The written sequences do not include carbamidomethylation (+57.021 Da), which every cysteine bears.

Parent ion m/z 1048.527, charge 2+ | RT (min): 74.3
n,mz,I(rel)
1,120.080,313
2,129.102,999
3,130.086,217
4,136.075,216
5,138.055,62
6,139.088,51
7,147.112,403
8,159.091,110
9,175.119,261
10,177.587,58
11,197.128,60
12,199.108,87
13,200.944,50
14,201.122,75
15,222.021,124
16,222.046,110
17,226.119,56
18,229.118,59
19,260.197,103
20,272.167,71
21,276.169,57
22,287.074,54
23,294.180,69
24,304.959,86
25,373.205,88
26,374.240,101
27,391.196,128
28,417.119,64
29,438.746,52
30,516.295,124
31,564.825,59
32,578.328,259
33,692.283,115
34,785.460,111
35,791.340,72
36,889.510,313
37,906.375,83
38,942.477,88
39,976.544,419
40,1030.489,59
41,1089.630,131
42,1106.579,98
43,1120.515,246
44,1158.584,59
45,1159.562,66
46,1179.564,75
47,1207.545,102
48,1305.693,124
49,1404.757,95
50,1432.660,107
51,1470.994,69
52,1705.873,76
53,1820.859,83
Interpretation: KFN(+0.98)GEDVDTISPTLGFNIK
Estimated probability: 0.99
Other candidates: none
Molecular formula: C94H146N22O32; Intensity explained: 63%; Backbone bonds with an ion: 12 of 18; Protein's organism: Mus musculus; Order taken from the database: K1-F2, G4-D6, P12-L14, G15-F16
Annotation: 120.080 is imm(F); 129.102 is y1-H2O; 130.086 is y1-NH3; 147.112 is y1; 199.108 is internal-PT; 201.122 is internal-IS; 260.197 is y2; 276.169 is b2; 374.240 is y3; 391.196 is b3; 578.328 is y5; 692.283 is b6; 889.510 is y8; 906.375 is b8; 976.544 is y9; 1089.630 is y10; 1120.515 is b10; 1207.545 is b11; 1305.693 is y12; 1404.757 is y13; 1705.873 is y16; 1820.859 is y17

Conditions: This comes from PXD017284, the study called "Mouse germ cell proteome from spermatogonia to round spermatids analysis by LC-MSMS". The sample derives from Mus musculus. Sample details: material: male germ cells; fraction: fraction 2. The digestion used trypsin. Instrument: Q Exactive HF, HCD.